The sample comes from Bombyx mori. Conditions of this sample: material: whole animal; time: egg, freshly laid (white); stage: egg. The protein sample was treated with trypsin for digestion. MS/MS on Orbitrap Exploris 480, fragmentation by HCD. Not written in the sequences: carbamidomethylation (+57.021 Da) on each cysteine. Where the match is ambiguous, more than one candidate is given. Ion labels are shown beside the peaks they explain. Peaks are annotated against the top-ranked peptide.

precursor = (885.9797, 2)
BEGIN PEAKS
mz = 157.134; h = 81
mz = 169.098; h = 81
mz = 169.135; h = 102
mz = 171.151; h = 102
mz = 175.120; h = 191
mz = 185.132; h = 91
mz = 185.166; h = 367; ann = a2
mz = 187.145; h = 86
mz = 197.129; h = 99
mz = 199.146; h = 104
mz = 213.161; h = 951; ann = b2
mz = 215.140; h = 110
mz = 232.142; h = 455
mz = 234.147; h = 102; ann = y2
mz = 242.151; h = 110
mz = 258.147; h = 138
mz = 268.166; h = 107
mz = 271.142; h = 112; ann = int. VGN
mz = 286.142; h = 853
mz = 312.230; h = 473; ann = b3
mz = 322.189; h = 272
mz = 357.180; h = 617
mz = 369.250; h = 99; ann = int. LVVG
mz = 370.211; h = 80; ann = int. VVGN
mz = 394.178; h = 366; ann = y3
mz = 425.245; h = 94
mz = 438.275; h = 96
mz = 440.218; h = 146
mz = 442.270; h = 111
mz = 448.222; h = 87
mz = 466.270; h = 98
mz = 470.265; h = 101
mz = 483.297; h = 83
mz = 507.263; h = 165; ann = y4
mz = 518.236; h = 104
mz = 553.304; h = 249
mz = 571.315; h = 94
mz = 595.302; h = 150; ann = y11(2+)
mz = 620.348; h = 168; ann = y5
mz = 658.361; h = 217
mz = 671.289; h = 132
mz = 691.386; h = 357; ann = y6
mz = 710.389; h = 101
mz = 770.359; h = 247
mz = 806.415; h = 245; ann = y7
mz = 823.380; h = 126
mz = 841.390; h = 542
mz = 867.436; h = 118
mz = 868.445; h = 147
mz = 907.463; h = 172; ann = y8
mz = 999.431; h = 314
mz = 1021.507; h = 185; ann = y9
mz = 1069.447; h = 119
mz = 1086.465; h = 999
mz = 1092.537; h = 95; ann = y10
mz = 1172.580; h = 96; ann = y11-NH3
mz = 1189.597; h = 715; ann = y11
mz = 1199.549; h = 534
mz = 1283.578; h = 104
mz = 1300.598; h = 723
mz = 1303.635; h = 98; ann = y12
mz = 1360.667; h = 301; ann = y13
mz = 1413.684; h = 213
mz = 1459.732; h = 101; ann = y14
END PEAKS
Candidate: VLVVGNPANTN[+0.9840]ALICSK
Probability correct: 0.99
Next best: n/a
Calculated mass: 1769.9346 Da | Error: +5.8 ppm | Intensity explained: 36% | Cleavages seen: 14 of 16 | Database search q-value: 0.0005 | Observed mass: 1769.945 Da | Residues the ladder does not order: V1-L2, S16-K17